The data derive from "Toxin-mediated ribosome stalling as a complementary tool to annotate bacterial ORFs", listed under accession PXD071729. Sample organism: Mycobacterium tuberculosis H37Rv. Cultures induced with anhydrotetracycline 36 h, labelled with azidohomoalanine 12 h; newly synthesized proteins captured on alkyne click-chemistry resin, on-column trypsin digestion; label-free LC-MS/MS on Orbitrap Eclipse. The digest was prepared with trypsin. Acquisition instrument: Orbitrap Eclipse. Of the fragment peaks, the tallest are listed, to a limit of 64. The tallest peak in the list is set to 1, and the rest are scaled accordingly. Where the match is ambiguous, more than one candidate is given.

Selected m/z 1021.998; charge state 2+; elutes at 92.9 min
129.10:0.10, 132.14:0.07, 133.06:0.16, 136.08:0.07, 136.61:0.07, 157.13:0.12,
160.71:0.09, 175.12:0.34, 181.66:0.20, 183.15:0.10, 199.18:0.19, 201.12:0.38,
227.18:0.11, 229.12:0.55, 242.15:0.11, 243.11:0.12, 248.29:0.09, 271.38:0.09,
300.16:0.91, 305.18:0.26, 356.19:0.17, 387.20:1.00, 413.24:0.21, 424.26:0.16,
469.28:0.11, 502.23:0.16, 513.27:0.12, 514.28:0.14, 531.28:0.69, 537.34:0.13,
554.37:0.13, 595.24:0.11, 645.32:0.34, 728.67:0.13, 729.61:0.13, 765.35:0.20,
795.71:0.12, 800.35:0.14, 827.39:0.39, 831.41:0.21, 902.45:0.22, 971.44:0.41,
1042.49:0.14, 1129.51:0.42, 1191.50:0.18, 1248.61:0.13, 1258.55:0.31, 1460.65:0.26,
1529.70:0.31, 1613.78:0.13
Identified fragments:
m/z 305.18: y3 +TGK
m/z 531.28: y5 +PE
m/z 645.32: y6 +N
m/z 831.41: y7 +W
m/z 902.45: y8 +A
m/z 1191.50: y10 +C(+57.02)E
m/z 1529.70: y13 +PIQ
m/z 765.35: y13 2+
m/z 229.12: b2 +DL
m/z 300.16: b3 +A
m/z 413.24: b4 +I
m/z 514.28: b5 +T
m/z 129.10: y1-H2O
m/z 513.27: y5-H2O
m/z 201.12: a2
m/z 242.15: internal-IQ
Proposed peptide: DLAITPIQC(+57.02)EAWNPETGK
Reliability: very high
PTMs: carbamidomethylation on C9; Elemental formula: C89H139N23O30S; Calculated mass: 2041.9779 Da; Explained intensity: 43%; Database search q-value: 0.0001; Protein match: Conserved protein (Rv0822c, I6WZI4); Position in protein: 278-295; Taxon: Mycobacterium tuberculosis; Order not fixed by the main ion series: D1-L2, P6-Q8, C9-E10, P14-E15, T16-K18